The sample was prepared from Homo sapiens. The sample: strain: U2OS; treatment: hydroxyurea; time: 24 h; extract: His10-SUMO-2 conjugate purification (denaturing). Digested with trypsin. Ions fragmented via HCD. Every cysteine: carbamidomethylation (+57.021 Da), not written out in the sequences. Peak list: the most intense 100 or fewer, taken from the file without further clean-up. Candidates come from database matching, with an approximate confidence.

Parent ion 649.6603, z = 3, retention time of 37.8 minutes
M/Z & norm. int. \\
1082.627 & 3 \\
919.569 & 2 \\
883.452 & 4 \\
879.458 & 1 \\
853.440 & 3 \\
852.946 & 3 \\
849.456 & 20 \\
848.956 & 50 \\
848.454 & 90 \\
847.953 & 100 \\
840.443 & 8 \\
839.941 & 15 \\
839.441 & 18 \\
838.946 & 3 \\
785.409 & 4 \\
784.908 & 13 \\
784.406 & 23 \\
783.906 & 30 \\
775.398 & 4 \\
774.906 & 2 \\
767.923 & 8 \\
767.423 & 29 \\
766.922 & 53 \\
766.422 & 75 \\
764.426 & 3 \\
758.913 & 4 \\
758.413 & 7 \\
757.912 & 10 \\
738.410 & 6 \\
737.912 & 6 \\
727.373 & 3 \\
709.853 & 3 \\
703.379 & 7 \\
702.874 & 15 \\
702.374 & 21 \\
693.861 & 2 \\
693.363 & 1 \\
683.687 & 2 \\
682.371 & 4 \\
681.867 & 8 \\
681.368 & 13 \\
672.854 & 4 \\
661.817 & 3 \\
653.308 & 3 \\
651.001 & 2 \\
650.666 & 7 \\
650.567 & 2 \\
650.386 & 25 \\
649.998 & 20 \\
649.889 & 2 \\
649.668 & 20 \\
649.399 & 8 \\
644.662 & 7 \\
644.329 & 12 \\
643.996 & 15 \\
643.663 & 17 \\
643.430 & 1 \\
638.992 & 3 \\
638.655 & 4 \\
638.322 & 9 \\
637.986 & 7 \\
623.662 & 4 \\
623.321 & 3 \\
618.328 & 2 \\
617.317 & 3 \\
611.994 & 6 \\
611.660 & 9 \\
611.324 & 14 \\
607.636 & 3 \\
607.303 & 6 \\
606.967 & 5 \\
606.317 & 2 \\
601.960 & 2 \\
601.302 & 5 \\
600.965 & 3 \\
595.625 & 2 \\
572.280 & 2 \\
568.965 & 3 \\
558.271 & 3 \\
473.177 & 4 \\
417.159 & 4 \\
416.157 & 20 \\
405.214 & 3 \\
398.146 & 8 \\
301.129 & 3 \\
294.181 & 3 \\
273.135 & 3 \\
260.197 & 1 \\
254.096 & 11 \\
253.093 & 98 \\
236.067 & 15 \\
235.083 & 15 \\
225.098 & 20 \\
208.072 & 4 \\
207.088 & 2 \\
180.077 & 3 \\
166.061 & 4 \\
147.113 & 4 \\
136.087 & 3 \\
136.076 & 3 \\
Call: DHYGIMMYHRNRLIK, high, 90%
Mass error: -9.1 ppm; Species: Homo sapiens; Order not fixed by the main ion series: M6-R10, N11-L13
Peaks accounted for:
| m/z | ion |
|---|---|
| 147.11 | y1 |
| 260.20 | y2 |
| 643.43 | y5 |
| 681.37 | y10^2 |
| 737.91 | y11^2 |
| 766.42 | y12^2 |
| 847.95 | y13^2 |
| 611.32 | y14^3 |
| 253.09 | b2 |
| 416.16 | b3 |
| 473.18 | b4 |
| 1082.63 | y8-NH3 |
| 672.85 | y10-NH3^2 |
| 757.91 | y12-NH3^2 |
| 839.44 | y13-NH3^2 |
| 235.08 | b2-H2O |
| 398.15 | b3-H2O |
| 225.10 | a2 |
| 643.66 | precursor-H2O^3 |
| 649.67 | precursor^3 |
| 273.14 | int HY-CO |
| 301.13 | int HY |
| 136.08 | immonium Y |
| 254.10 | b2 isotope |
| 417.16 | b3 isotope |
| 611.66 | y14^3 isotope |
| 611.99 | y14^3 2nd isotope |
| 644.00 | precursor-H2O^3 isotope |
| 644.33 | precursor-H2O^3 2nd isotope |
| 644.66 | precursor-H2O^3 3rd isotope |
| 650.00 | precursor^3 isotope |
| 681.87 | y10^2 isotope |
| 682.37 | y10^2 2nd isotope |
| 738.41 | y11^2 isotope |
| 758.41 | y12-NH3^2 isotope |
| 758.91 | y12-NH3^2 2nd isotope |
| 766.92 | y12^2 isotope |
| 767.42 | y12^2 2nd isotope |
| 767.92 | y12^2 3rd isotope |
| 839.94 | y13-NH3^2 isotope |
| 840.44 | y13-NH3^2 2nd isotope |
| 848.45 | y13^2 isotope |
| 848.96 | y13^2 2nd isotope |
| 849.46 | y13^2 3rd isotope |